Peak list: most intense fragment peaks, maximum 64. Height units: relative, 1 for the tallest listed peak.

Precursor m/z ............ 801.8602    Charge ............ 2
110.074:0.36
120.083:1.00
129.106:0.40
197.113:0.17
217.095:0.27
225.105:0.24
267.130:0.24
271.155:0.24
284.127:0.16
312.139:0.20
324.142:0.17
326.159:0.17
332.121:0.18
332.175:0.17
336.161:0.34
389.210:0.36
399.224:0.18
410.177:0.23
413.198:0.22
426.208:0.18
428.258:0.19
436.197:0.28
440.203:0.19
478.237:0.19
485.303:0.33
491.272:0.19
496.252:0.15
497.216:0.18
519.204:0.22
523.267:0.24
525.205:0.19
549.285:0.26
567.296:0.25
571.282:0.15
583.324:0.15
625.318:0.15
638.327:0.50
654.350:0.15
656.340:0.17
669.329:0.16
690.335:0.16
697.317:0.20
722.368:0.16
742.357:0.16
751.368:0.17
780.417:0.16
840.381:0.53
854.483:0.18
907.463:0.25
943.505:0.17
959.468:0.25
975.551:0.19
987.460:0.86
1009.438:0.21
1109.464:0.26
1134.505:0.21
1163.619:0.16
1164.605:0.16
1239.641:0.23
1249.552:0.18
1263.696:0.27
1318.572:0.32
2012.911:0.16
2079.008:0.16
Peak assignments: 110.074 (imm H), 120.083 (imm F), 267.130 (y2), 336.161 (y3-H2O), 436.197 (b5-H2O), 549.285 (b6-H2O), 567.296 (b6), 638.327 (b7), 840.381 (b9), 987.460 (b10), 1134.505 (b11), 1249.552 (b12), 1318.572 (b13-H2O)
Candidate peptides:
  AASHSLASDFFDSFT - firm
Elemental formula: C72H99N17O25; Error: +3.8 ppm; Share of listed intensity explained: 34%; Bond coverage: 7 of 14; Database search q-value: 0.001; Order not shown by the fragments: A1-L6, S8-D9, F14-T15

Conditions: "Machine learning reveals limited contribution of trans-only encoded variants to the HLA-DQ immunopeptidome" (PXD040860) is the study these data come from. Sample species: Homo sapiens. Sample details: run type: fraction series; strain: IHW09063; material: HLA-homozygous B lymphoblastoid cells; medium: RPMI with 15% fetal bovine serum and sodium pyruvate; extract: HLA-DQ-bound peptides (SPVL3 antibody affinity eluate); fraction: RP-HPLC fraction 26. Note that the peptides were measured with no protease digestion. The data come from TripleTOF 5600.